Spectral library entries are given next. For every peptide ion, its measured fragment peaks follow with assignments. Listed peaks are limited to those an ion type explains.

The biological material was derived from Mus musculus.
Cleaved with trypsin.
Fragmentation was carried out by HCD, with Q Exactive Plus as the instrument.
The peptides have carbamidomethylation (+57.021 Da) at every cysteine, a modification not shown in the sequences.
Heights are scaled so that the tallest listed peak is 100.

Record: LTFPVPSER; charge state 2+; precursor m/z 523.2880
84.045 = 4 = immonium E-H2O
86.097 = 75 = immonium L/I
102.055 = 5 = immonium E
120.081 = 99 = immonium F
175.119 = 19 = y1
187.143 = 13 = a2
197.128 = 32 = b2-H2O
215.139 = 14 = b2
217.134 = 3 = int. FP-CO
245.129 = 4 = int. FP
344.196 = 12 = b3-H2O
471.223 = 4 = y4-NH3
488.247 = 62 = y4
587.314 = 10 = y5
684.367 = 100 = y6
831.428 = 16 = y7
Confidence in the match: very high, 99%